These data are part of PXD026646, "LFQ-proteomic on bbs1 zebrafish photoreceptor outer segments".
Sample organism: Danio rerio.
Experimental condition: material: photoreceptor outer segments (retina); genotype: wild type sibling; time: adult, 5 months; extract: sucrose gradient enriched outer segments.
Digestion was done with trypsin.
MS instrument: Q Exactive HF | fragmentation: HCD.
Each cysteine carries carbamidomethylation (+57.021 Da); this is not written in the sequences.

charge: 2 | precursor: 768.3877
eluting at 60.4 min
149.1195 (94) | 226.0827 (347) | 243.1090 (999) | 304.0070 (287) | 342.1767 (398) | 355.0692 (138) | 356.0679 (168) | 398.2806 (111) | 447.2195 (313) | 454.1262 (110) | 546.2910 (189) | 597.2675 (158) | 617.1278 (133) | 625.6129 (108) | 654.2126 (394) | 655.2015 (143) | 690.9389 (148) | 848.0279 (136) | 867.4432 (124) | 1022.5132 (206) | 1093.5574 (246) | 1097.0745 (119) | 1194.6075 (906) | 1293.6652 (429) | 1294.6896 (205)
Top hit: NQVTADTFLVEGNK
Estimated confidence: high, 90%
Modifications: none
Chemical formula: C66H106N18O24
Precursor error: -1.2 ppm
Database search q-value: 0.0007
From protein: Tenascin-R isoform X1 (tnr, A0AC58GI49)
Protein positions: 983-996
Organism: Danio rerio
Measured neutral mass: 1534.761 Da
Ion assignments: 447.2195 is y4+, 546.2910 is y5+, 1022.5132 is y9+, 1093.5574 is y10+, 1194.6075 is y11+, 1293.6652 is y12+, 243.1090 is b2+, 342.1767 is b3+, 226.0827 is b2-NH3+